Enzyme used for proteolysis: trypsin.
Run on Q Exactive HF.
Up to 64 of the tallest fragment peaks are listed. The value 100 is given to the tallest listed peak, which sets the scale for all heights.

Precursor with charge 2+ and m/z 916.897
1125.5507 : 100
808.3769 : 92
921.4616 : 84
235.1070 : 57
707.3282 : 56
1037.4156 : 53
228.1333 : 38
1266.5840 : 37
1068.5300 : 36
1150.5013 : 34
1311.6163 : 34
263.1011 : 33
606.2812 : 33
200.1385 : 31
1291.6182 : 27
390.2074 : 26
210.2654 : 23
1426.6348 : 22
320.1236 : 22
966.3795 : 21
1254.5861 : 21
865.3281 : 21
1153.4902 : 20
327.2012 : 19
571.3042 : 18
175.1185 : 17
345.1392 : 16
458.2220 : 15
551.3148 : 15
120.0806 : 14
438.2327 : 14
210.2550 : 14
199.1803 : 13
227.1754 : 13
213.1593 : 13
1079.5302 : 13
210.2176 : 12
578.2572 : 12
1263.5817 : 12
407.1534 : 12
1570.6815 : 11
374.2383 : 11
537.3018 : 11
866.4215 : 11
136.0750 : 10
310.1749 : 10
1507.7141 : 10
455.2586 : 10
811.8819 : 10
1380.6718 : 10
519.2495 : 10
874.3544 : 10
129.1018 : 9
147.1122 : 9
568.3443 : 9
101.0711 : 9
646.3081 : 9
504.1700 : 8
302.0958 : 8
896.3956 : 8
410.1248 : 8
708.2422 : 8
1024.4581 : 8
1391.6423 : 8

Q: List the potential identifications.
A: DFGSDGEGFLTTSESQR
Match confidence: high

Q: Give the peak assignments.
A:
175.1185  y1
390.2074  y3
519.2495  y4
606.2812  y5
707.3282  y6
808.3769  y7
921.4616  y8
1068.5300  y9
1125.5507  y10
1254.5861  y11
1311.6163  y12
1426.6348  y13
1570.6815  y15
263.1011  b2
320.1236  b3
407.1534  b4
708.2422  b7
504.1700  b5-H2O
235.1070  a2
302.0958  int(DGE)
345.1392  int(ESQ)
101.0711  Q immonium
120.0806  F immonium

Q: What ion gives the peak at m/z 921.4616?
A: m/z 921.4616 represents y8, namely the last 8 residues (LTTSESQR), charge 1+.

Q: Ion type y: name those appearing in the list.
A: y1, y3, y4, y5, y6, y7, y8, y9, y10, y11, y12, y13 and y15.

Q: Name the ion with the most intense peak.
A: The peak at m/z 1125.5507 is y10: the last 10 residues (GFLTTSESQR), charge 1+.